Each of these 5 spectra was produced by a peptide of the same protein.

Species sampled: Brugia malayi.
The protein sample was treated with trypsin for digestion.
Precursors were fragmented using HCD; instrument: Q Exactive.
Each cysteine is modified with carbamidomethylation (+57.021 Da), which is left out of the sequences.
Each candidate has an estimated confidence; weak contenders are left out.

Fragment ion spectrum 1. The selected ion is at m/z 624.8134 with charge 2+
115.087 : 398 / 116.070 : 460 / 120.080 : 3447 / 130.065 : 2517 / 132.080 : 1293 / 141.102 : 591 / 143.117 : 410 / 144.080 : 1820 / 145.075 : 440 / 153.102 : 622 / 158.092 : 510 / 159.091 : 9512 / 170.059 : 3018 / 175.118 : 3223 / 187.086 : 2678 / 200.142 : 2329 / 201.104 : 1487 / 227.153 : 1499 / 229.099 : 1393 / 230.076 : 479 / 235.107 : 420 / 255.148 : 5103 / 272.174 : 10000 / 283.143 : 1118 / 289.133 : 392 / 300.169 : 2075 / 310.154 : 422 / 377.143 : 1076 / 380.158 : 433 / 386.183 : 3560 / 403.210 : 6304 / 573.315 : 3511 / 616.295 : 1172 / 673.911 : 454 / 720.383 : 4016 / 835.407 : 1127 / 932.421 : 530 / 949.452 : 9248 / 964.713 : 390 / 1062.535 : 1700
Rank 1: WINDFGIPMR
Confidence in the match: very strong, 99%
Other candidates: none found
Annotated peaks: [(272.174, "a2"), (159.091, "imm. W"), (949.452, "y8"), (403.210, "y3"), (720.383, "y6"), (386.183, "y3-17"), (573.315, "y5"), (120.080, "imm. F"), (175.118, "y1"), (300.169, "b2"), (1062.535, "y9"), (201.104, "internal PM-28"), (229.099, "internal PM"), (616.295, "prec-17(2+)"), (835.407, "y7"), (377.143, "internal NDF"), (932.421, "y8-17"), (158.092, "y1-17"), (230.076, "internal ND"), (289.133, "y2-17")]

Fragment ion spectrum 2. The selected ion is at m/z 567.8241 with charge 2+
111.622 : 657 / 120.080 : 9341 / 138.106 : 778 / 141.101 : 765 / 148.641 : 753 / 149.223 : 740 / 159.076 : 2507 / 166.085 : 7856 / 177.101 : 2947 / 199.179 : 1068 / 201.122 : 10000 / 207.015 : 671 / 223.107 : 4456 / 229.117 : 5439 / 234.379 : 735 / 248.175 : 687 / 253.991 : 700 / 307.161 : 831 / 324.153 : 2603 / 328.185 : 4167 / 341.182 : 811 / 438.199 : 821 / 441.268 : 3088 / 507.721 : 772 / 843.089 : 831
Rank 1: DIVLLTGVTGF
Confidence in the match: very strong, 99%
Other candidates: none found
Annotated peaks: [(201.122, "a2"), (120.080, "imm. F"), (166.085, "y1"), (229.117, "b2"), (223.107, "y2"), (328.185, "b3"), (441.268, "b4"), (324.153, "y3"), (159.076, "internal TG")]

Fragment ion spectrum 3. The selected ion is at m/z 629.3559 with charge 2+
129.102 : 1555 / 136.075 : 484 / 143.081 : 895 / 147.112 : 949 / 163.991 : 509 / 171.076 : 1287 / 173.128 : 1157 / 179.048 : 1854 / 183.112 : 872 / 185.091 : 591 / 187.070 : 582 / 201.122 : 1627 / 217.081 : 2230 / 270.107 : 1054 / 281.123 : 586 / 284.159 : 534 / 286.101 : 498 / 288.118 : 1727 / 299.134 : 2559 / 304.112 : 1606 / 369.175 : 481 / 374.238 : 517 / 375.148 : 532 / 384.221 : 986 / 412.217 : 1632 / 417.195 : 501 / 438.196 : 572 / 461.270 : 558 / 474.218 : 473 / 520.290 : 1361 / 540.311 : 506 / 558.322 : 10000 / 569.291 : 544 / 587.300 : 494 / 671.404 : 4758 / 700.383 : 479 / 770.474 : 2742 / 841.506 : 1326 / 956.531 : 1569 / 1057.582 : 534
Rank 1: LSTDAVIPSNLK
Confidence in the match: very strong, 99%
Other candidates: none found
Annotated peaks: [(558.322, "y5"), (671.404, "y6"), (770.474, "y7"), (299.134, "internal PSN"), (217.081, "internal TD"), (288.118, "internal TDA"), (412.217, "internal IPSN"), (201.122, "b2"), (304.112, "internal STD"), (956.531, "y9"), (129.102, "y1-18"), (520.290, "y10-18(2+)"), (841.506, "y8"), (173.128, "a2"), (270.107, "internal TDA-18"), (147.112, "y1"), (183.112, "b2-18"), (185.091, "internal PS"), (281.123, "internal PSN-18"), (187.070, "internal DA"), (461.270, "y4"), (569.291, "b6-18"), (1057.582, "y10"), (284.159, "b3-18"), (375.148, "internal STDA"), (374.238, "y3"), (540.311, "y5-18"), (417.195, "b4"), (286.101, "internal STD-18"), (587.300, "b6"), (700.383, "b7")]

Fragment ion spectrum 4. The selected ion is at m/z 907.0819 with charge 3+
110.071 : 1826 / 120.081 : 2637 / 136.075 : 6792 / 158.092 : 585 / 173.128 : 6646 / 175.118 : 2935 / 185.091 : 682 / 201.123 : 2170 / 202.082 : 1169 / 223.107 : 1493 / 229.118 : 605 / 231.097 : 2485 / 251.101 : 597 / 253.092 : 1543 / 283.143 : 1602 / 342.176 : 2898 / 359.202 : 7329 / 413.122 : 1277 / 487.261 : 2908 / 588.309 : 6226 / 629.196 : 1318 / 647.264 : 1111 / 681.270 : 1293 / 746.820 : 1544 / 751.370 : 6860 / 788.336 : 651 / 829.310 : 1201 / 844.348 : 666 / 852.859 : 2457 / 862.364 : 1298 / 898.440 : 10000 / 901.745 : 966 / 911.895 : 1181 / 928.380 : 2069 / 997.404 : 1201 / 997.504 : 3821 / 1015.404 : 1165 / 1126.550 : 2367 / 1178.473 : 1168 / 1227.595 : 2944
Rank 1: SISECHDVSYSNLTEVFYTQPSR
Confidence in the match: very strong, 99%
Other candidates: none found
Annotated peaks: [(898.440, "y7"), (359.202, "y3"), (751.370, "y6"), (136.075, "imm. Y"), (173.128, "a2"), (588.309, "y5"), (997.504, "y8"), (1227.595, "y10"), (175.118, "y1"), (487.261, "y4"), (342.176, "y3-17"), (120.081, "imm. F"), (231.097, "internal TE"), (852.859, "b15-18(2+)"), (1126.550, "y9"), (201.123, "b2"), (928.380, "b8"), (110.071, "imm. H"), (746.820, "b13(2+)"), (253.092, "internal HD"), (223.107, "internal SY-28"), (681.270, "b12-18(2+)"), (413.122, "internal CHD"), (829.310, "b7"), (997.404, "b9-18"), (202.082, "internal SN"), (1178.473, "b10"), (1015.404, "b9"), (185.091, "internal PS"), (788.336, "b14-18(2+)"), (229.118, "internal EV"), (251.101, "internal SY"), (158.092, "y1-17")]

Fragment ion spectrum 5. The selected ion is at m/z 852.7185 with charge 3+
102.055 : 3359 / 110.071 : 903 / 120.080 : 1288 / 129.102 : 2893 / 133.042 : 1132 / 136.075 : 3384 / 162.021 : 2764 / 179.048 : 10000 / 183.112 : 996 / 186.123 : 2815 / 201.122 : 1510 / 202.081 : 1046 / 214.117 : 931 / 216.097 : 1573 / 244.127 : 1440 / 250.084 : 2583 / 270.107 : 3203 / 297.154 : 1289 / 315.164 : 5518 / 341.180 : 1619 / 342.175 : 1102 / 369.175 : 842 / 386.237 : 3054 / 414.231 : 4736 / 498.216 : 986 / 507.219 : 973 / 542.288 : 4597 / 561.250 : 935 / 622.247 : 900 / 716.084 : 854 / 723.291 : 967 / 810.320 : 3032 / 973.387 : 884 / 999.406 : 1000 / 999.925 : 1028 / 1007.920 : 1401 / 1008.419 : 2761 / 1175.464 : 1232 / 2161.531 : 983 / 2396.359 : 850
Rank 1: VTNVQPGDVETEISNYSTDKEAC
Confidence in the match: very strong, 99%
Other candidates: none found
Annotated peaks: [(179.048, "y1"), (315.164, "b3"), (414.231, "b4"), (542.288, "b5"), (136.075, "imm. Y"), (102.055, "imm. E"), (270.107, "internal PGD"), (386.237, "a4"), (810.320, "y7"), (186.123, "internal NV-28"), (1008.419, "y18(2+)+i"), (250.084, "y2"), (216.097, "internal TN"), (201.122, "b2"), (244.127, "internal DK"), (1007.920, "y18(2+)"), (297.154, "b3-18"), (133.042, "imm. C(cam)"), (342.175, "internal NVQ"), (202.081, "internal SN"), (999.406, "y18-17(2+)"), (183.112, "b2-18"), (498.216, "internal PGDVE"), (507.219, "y4"), (723.291, "y6"), (214.117, "internal NV"), (622.247, "y5"), (973.387, "y8"), (369.175, "internal PGDV")]

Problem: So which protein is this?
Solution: Fatty acid synthase (Bm2014, A0A4E9F532).

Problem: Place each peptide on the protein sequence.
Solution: SISECHDVSYSNLTEVFYTQPSR (297-319), DIVLLTGVTGF (640-650), LSTDAVIPSNLK (776-787), WINDFGIPMR (914-923), VTNVQPGDVETEISNYSTDKEAC (1170-1192).

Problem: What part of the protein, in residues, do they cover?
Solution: A total of 79 of 1238 residues (6%).